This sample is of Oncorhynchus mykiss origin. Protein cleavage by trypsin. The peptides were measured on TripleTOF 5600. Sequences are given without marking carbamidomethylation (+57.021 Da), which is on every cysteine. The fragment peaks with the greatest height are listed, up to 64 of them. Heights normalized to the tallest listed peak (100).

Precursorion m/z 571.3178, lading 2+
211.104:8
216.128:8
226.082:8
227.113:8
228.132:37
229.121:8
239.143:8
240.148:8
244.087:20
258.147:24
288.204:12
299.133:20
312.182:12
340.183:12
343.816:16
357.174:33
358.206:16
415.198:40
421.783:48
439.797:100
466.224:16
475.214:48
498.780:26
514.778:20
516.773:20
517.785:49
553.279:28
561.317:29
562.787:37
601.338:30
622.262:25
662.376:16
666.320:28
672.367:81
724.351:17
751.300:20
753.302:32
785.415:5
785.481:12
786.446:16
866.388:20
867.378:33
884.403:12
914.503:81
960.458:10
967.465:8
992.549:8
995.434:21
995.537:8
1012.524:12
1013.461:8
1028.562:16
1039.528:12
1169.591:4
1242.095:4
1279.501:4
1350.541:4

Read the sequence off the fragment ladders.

The precursor sits at m/z 571.3178 with charge 2+, so the neutral mass is 1140.621 Da.

The y-ion series, read from the C-terminus, with a start of 19.018 (water plus a proton):
y 358.206: +339.188 = a gap of unknown composition
y 601.338: +243.132 = a gap (could be D + K, or R + S, in either order)
y 672.367: +71.029 = A
y 914.503: +242.136 = a gap (could be E + L/I, or K + N, in either order)
y 1028.562: +114.059 = N
Remaining mass between the last y ion and MH+: 113.07 = L/I

We read the b series from the N-terminus, starting from a proton (1.007):
b2 228.132: +227.125 = a gap (could be A + R, or L/I + N, or Q + V, in either order)
b3 357.174: +129.042 = E
b 995.537: +638.363 = a gap of unknown composition
Between the last b ion and the whole peptide (MH+ - H2O): 128.08 = K

Across the two ladders, b 357.174 to the complement of y 672.367: 113.09 = L/I
Across the two ladders, b 995.537 to the complement of y 358.206: 211.11 = a gap (could be N + P, in either order)

What the steps support is LNELA[243.132][211.11]K; they leave the rest open. Leu and Ile weigh the same, so both are written L.

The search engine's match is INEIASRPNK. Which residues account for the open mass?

SR accounts for the 243.132 gap (calc. 243.133).
PN accounts for the 211.11 gap (calc. 211.096).
Calculated mass 1140.625 Da; observed 1140.621 Da.

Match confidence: very high
Assigned peaks:
- y6, 672.367
- y8, 914.503
- b2, 228.132
- b3, 357.174
- y5, 601.338
- y9++, 514.778
- y3, 358.206
- y9, 1028.562
- b2-NH3, 211.104
- b9, 995.537